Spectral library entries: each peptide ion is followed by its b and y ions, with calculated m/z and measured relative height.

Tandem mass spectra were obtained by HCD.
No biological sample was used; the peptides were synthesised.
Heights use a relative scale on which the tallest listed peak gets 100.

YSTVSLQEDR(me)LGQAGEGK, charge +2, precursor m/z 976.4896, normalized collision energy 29
1) 204.134  65 y2
2) 352.150  11 b3
3) 390.198  57 y4
4) 461.235  40 y5
5) 538.251  10 b5
6) 646.315  18 y7
7) 751.384  42 y14^2
8) 759.400  16 y8
9) 800.918  37 y15^2
10) 851.442  68 y16^2
11) 894.958  20 y17^2
12) 929.516  43 y9
13) 1044.543  42 y10
14) 1173.586  43 y11
15) 1301.644  51 y12
16) 1306.664  37 b11
17) 1491.744  41 b13
18) 1501.760  100 y14
19) 1562.781  37 b14
20) 1748.845  41 b16

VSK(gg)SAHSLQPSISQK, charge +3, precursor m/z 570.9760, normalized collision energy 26
1) 147.113  4 y1
2) 187.108  17 b2
3) 275.171  2 y2
4) 330.190  19 y6^2
5) 362.203  8 y3
6) 362.690  5 b6^2
7) 394.219  1 y7^2
8) 406.206  9 b7^2
9) 429.246  5 b3
10) 462.749  10 b8^2
11) 475.287  3 y4
12) 494.277  2 y9^2
13) 526.778  50 b9^2
14) 562.320  5 y5
15) 562.807  5 y10^2
16) 598.325  5 y11^2
17) 618.820  3 b11^2
18) 641.841  22 y12^2
19) 659.372  100 y6
20) 675.362  1 b12^2
21) 718.878  1 b13^2
22) 724.374  6 b6
23) 762.910  45 y13^2
24) 787.431  12 y7
25) 806.426  79 y14^2
26) 811.406  6 b7
27) 900.515  6 y8
28) 924.490  8 b8
29) 987.547  8 y9
30) 1052.548  12 b9
31) 1124.606  1 y10

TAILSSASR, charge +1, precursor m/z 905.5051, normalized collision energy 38
1) 173.092  69 b2
2) 175.119  64 y1
3) 262.151  9 y2
4) 286.176  100 b3
5) 333.188  10 y3
6) 399.260  20 b4
7) 420.220  8 y4
8) 486.292  5 b5
9) 507.252  6 y5
10) 620.336  10 y6
11) 804.457  8 y8

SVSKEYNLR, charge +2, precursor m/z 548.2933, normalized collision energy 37
1) 175.119  15 y1
2) 187.108  27 b2
3) 274.140  3 b3
4) 288.203  5 y2
5) 402.246  8 y3
6) 411.727  11 y6^2
7) 455.243  17 y7^2
8) 504.777  2 y8^2
9) 531.277  3 b5
10) 565.309  52 y4
11) 694.352  89 y5
12) 822.447  25 y6
13) 909.479  100 y7

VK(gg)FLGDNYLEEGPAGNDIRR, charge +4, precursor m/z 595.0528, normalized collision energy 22
1) 300.167  1 y8^3
2) 342.214  2 b2
3) 365.701  1 y6^2
4) 405.202  2 y11^3
5) 442.897  9 y12^3
6) 444.732  5 b7^2
7) 449.746  12 y8^2
8) 478.257  28 y9^2
9) 497.251  3 y13^3
10) 526.264  15 b8^2
11) 542.778  39 y10^2
12) 582.806  6 b9^2
13) 602.366  3 b4
14) 607.300  100 y11^2
15) 647.327  6 b10^2
16) 659.388  1 b5
17) 663.842  64 y12^2
18) 679.333  1 y18^3
19) 711.849  1 b11^2
20) 740.359  2 b12^2
21) 745.373  5 y13^2
22) 774.414  5 b6
23) 888.457  20 b7
24) 1051.521  20 b8
25) 1164.605  2 b9

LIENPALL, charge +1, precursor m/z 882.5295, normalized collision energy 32
1) 227.175  35 b2
2) 245.186  23 y2
3) 316.223  4 y3
4) 356.218  23 b3
5) 413.276  100 y4
6) 470.261  29 b4
7) 527.319  7 y5
8) 567.314  12 b5
9) 638.351  41 b6
10) 751.435  17 b7

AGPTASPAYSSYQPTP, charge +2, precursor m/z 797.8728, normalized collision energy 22
1) 116.071  40 y1
2) 217.118  5 y2
3) 226.119  2 b3
4) 314.171  100 y3
5) 327.166  8 b4
6) 398.203  18 b5
7) 442.230  9 y4
8) 485.235  39 b6
9) 582.288  2 b7
10) 605.293  2 y5
11) 653.325  9 b8
12) 692.325  3 y6
13) 779.357  14 y7
14) 816.389  28 b9
15) 903.421  8 b10
16) 942.420  3 y8
17) 990.453  6 b11
18) 1013.457  1 y9
19) 1110.510  21 y10
20) 1153.516  14 b12
21) 1197.542  5 y11
22) 1281.575  97 b13
23) 1479.675  19 b15

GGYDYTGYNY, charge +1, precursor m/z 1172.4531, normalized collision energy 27
1) 182.081  3 y1
2) 278.114  52 b3
3) 296.124  70 y2
4) 393.140  100 b4
5) 459.187  19 y3
6) 516.209  9 y4
7) 556.204  64 b5
8) 617.257  67 y5
9) 657.251  68 b6
10) 714.273  83 b7
11) 780.320  24 y6
12) 877.336  73 b8
13) 991.379  23 b9